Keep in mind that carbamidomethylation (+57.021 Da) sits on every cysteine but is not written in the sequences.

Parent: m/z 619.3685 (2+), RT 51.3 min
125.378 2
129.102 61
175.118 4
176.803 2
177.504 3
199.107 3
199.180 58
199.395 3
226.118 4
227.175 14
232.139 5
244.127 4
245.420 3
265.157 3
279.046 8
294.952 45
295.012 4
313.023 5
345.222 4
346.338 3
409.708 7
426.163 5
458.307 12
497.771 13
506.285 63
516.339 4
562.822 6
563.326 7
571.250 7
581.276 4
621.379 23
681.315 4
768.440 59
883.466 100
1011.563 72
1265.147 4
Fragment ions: y1 +R 175.118 | y2 +G 232.139 | y3 +L 345.222 | y4 +L 458.307 | y5 +Y 621.379 | y6 +F 768.440 | y7 +D 883.466 | y8 +K 1011.563 | y8^2 506.285 | y9^2 +I 562.822 | b2 +II 227.175 | y8-17^2 497.771 | a2 199.180 | int. KD 244.127 | int. DFY 426.163 | y9^2 iso1 563.326
Rank 1: IIKDFYLLGR 0.99
Modifications: none
Precursor error: -0.5 ppm
Cleavages seen: 9 of 9
From protein: Gamma-tubulin complex component 4 (TUBGCP4, Q9UGJ1)
Measured neutral mass: 1236.722 Da
Order not shown by the fragments: none

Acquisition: Sample species: Homo sapiens. Proteolysis: trypsin. Peptide fragmentation: HCD.